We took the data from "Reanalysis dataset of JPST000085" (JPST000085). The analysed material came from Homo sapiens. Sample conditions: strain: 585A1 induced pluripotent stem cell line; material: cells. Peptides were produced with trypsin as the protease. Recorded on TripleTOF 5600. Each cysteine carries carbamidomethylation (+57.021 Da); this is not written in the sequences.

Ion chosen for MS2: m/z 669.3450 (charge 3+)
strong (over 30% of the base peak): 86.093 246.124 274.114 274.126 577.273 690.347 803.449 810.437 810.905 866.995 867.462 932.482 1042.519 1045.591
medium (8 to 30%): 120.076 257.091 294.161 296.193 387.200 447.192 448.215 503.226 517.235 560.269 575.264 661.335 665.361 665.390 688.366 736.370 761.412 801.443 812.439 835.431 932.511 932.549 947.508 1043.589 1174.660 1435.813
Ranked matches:
1) LCLPSFDKLELLECIR | fairly high, 90%
Modified residues: only the fixed ones; Elemental formula: C89H148N22O26S2; Precursor error: -12.2 ppm; Bond coverage: 7 of 15; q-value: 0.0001; Species: Homo sapiens; Observed mass: 2005.013 Da; Order taken from the database: L1-C2, P4-K8, E13-R16
Assigned peaks: a2 246.124, b2 274.126, b3 387.200, y4 577.273, internal PSFDKL 688.366, y5 690.347, y6 803.449, y13++ 810.437, y7 932.482, y8 1045.591